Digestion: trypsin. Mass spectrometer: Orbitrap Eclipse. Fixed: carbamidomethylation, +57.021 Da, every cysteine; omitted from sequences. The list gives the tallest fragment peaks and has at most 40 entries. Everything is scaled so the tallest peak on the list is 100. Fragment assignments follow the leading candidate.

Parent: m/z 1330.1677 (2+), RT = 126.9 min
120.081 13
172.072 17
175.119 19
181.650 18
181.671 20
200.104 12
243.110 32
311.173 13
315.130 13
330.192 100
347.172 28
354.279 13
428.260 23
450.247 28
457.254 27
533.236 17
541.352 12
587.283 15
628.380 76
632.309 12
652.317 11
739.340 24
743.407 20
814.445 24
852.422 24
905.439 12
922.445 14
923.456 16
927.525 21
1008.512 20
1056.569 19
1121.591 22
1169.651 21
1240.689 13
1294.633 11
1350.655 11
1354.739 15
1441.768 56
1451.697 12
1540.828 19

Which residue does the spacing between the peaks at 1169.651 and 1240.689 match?
Spacing 71.038 -> alanine (A), residue mass 71.037.

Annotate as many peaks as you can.
* 120.081 = imm F
* 175.119 = y1
* 200.104 = internal-AQ
* 315.130 = internal-QAD
* 347.172 = b3
* 428.260 = y4
* 533.236 = b5
* 541.352 = y5
* 628.380 = y6
* 632.309 = b6
* 743.407 = y7
* 814.445 = y8
* 927.525 = y9
* 1056.569 = y10
* 1169.651 = y11
* 1240.689 = y12
* 1354.739 = y13
* 1441.768 = y14
* 1540.828 = y15

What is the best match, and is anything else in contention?
FAQADVTDEAAVSNALELADSLGPVR
Confidence: confident

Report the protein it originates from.
Uncharacterized oxidoreductase Rv1144 (Rv1144, P9WGQ7), residues 52 to 77.

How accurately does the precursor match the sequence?
From the calculated m/z, 1330.1641, an error of +2.7 ppm follows.

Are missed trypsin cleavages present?
Count: 0.

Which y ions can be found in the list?
y1, y4, y5, y6, y7, y8, y9, y10, y11, y12, y13, y14 and y15.